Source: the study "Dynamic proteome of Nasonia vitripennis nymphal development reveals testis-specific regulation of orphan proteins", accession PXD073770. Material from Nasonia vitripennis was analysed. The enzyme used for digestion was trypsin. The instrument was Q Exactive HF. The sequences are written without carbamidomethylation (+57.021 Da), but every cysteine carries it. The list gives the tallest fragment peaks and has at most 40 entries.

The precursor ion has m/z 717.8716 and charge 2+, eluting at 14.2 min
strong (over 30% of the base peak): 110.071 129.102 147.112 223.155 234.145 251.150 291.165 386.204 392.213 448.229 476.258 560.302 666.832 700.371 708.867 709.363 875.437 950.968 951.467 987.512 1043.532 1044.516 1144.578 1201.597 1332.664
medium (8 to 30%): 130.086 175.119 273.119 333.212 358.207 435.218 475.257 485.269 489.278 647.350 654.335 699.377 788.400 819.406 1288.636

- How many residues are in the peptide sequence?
  Length: 15 residues.

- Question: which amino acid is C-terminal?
  Lysine, symbol K.

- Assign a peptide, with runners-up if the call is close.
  {"YAGRPTAASPATGSK": 0.99}

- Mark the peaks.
  129.102: y1-H2O, 130.086: y1-NH3, 147.112: y1, 234.145: y2, 291.165: y3, 386.204: y9-H2O++, 392.213: y4, 448.229: b4, 560.302: y6, 700.371: y8-H2O, 708.867: prec-H2O++, 709.363: prec-NH3++, 788.400: b8, 875.437: b9, 987.512: y11, 1043.532: b11, 1144.578: b12, 1201.597: b13, 1288.636: b14